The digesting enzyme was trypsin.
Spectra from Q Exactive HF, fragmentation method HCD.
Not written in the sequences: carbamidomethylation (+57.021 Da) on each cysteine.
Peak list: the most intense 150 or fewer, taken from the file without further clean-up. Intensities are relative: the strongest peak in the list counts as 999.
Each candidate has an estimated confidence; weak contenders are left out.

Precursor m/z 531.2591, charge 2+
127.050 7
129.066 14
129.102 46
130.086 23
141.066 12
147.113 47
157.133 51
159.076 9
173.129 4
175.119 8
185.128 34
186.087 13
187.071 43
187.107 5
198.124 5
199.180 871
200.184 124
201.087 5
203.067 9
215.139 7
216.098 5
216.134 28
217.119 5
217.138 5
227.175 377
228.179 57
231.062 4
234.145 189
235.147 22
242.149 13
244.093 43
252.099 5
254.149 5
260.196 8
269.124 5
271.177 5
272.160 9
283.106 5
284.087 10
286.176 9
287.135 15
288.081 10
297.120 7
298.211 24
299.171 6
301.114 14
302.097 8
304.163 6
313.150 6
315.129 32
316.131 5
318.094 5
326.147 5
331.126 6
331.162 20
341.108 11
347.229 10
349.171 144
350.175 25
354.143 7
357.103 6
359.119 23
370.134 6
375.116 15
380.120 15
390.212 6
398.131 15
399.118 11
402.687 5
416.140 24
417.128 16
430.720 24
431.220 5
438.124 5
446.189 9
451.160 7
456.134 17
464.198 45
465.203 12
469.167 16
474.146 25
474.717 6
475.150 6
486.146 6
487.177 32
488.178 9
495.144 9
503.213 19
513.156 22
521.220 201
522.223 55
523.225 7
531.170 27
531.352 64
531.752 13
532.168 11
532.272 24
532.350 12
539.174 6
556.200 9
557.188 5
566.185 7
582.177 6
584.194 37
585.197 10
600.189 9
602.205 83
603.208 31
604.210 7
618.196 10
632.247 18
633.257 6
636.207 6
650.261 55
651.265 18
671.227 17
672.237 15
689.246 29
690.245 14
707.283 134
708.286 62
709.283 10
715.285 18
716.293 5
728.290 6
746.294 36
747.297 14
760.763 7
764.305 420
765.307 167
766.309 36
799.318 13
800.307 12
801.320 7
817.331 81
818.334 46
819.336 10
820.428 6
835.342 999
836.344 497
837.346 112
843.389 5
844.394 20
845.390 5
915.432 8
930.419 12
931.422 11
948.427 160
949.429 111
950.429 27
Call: ILAGGEGDDSK, near certain, 99%
Modified residues: none
Theoretical neutral mass: 1060.5037 Da
Mass error: -0.0 ppm
Explained intensity: 85%
Cleavages seen: 10 of 10
Measured neutral mass: 1060.504 Da
Order not shown by the fragments: none
Matched peaks: 129.066 [int(AG)]; 129.102 [y1-H2O]; 130.086 [y1-NH3]; 147.113 [y1]; 157.133 [int(LA-CO)]; 159.076 [int(GE-CO)]; 185.128 [int(LA)]; 186.087 [int(AGG)]; 187.071 [int(GE)]; 199.180 [a2]; 200.184 [a2 iso1]; 203.067 [int(DS)]; 216.134 [y2-H2O]; 217.119 [y2-NH3]; 217.138 [y2-H2O iso1]; 227.175 [b2]; 228.179 [b2 iso1]; 231.062 [int(DD)]; 234.145 [y2]; 235.147 [y2 iso1]; 242.149 [int(LAG)]; 244.093 [int(GGE)]; 284.087 [int(EGD-H2O)]; 288.081 [int(GDD)]; 298.211 [b3]; 299.171 [int(LAGG)]; 301.114 [int(GGEG)]; 302.097 [int(EGD)]; 315.129 [int(AGGE)]; 316.131 [int(AGGE) iso1]; 318.094 [int(DDS)]; 331.162 [y3-H2O]; 349.171 [y3]; 350.175 [y3 iso1]; 354.143 [y7++]; 359.119 [int(GEGD)]; 375.116 [int(GDDS)]; 417.128 [int(EGDD)]; 446.189 [y4-H2O]; 464.198 [y4]; 465.203 [y4 iso1]; 474.717 [y10++]; 503.213 [y5-H2O]; 521.220 [y5]; 522.223 [y5 iso1]; 523.225 [y5 iso2]; 632.247 [y6-H2O]; 650.261 [y6]; 651.265 [y6 iso1]; 707.283 [y7]; 708.286 [y7 iso1]; 746.294 [y8-H2O]; 747.297 [y8-H2O iso1]; 764.305 [y8]; 765.307 [y8 iso1]; 766.309 [y8 iso2]; 817.331 [y9-H2O]; 818.334 [y9-H2O iso1]; 819.336 [y9-H2O iso2]; 835.342 [y9]; 836.344 [y9 iso1]; 837.346 [y9 iso2]; 930.419 [y10-H2O]; 931.422 [y10-H2O iso1]; 948.427 [y10]; 949.429 [y10 iso1]; 950.429 [y10 iso2]